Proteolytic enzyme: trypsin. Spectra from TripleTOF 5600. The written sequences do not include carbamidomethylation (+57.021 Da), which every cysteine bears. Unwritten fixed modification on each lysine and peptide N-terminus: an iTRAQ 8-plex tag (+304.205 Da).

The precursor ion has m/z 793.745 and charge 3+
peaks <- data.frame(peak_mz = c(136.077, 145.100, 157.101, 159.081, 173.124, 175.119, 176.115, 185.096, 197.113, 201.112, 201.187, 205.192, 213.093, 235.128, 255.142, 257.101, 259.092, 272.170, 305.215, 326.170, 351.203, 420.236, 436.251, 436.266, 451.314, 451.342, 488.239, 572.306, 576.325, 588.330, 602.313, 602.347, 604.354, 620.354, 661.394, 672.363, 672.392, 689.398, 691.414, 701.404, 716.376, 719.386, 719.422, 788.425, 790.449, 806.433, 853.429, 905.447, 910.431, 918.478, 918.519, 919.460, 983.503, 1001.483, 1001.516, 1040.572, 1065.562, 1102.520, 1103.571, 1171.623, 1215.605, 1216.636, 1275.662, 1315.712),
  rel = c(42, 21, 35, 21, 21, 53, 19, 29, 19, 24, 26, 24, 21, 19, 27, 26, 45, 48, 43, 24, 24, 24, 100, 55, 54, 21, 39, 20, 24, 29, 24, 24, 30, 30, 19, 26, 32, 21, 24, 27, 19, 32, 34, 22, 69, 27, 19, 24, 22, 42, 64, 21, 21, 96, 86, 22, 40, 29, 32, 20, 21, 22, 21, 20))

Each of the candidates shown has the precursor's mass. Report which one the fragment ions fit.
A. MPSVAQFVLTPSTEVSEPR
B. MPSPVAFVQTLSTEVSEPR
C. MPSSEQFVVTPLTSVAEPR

Candidate A. Matches (b and y ions) = 11 for A, 5 for B and 4 for C.

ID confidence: near certain, 99%
Fragment assignments:
* 175.119 = y1
* 272.170 = y2
* 201.112 = y3²⁺
* 488.239 = y4
* 1001.483 = y9
* 1102.520 = y10
* 1215.605 = y11
* 436.251 = b1
* 790.449 = b5
* 918.519 = b6
* 1065.562 = b7
* 255.142 = y2-NH3
* 602.313 = b3-H2O
* 701.404 = b4-H2O